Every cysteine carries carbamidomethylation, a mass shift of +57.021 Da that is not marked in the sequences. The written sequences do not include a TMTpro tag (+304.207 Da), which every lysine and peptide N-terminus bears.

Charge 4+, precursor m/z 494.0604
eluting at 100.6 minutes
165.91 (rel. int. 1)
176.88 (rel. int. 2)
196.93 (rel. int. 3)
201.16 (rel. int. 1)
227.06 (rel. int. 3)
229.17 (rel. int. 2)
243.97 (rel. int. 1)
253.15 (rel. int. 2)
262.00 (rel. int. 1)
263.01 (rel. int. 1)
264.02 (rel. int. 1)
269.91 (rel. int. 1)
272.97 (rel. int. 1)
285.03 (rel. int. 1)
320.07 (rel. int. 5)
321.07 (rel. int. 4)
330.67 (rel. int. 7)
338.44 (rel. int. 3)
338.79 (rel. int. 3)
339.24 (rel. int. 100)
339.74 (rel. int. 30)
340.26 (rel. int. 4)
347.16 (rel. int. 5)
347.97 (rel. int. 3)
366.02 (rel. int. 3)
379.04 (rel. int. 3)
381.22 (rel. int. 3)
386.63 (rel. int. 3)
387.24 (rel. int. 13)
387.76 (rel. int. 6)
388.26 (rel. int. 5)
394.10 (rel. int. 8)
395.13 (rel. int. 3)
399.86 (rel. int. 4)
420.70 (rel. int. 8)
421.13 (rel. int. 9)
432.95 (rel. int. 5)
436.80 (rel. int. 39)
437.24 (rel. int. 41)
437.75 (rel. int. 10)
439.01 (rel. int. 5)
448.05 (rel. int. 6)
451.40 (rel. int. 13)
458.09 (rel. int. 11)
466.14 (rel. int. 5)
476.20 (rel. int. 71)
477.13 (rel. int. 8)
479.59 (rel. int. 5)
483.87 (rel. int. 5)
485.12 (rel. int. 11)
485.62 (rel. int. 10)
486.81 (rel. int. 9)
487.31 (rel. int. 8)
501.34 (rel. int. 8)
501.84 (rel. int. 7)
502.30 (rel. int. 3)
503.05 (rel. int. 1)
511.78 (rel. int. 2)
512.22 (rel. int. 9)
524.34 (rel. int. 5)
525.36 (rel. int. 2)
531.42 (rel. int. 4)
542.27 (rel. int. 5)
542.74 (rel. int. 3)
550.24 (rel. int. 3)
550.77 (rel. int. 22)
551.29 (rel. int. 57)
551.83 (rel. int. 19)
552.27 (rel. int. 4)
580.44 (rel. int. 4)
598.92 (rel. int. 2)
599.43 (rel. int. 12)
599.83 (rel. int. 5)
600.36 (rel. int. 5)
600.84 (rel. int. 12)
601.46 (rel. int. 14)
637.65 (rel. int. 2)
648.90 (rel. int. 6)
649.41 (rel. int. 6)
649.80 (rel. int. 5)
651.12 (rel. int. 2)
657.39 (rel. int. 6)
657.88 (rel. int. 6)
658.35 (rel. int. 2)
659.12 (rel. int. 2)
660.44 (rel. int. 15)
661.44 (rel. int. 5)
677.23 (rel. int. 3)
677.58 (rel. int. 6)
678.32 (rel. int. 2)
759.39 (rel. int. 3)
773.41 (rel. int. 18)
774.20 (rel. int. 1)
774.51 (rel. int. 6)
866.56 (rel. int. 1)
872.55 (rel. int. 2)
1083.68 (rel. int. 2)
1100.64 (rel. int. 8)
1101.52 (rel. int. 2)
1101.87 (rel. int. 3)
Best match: LLELVEVPVPEK (confidence 99%)
Modified residues: only the fixed ones | Share of listed intensity explained: 38% | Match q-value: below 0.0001 | Observed mass: 1972.212 Da | Stretches of unproven order: L1-L2
Fragment annotation: 339.24 y3++, 387.24 b4++, 436.80 b5++, 437.24 y5++, 451.40 y1, 501.34 b6++, 531.42 b2, 550.77 b7++, 580.44 y2, 599.43 b8++, 600.84 y8++, 657.39 y9++, 660.44 b3, 661.44 b3 isotope, 773.41 b4, 1100.64 b7

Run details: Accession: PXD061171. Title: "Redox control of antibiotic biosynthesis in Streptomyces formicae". The sample analysed here came from Streptomyces formicae. Experimental condition: material: whole-cell biomass; medium: SFM agar; time: 5 days growth. Proteins were subjected to digestion with trypsin. Fragmentation by CID; spectra measured on Orbitrap Eclipse. Fragments were measured at unit resolution, so match them within 0.5 m/z.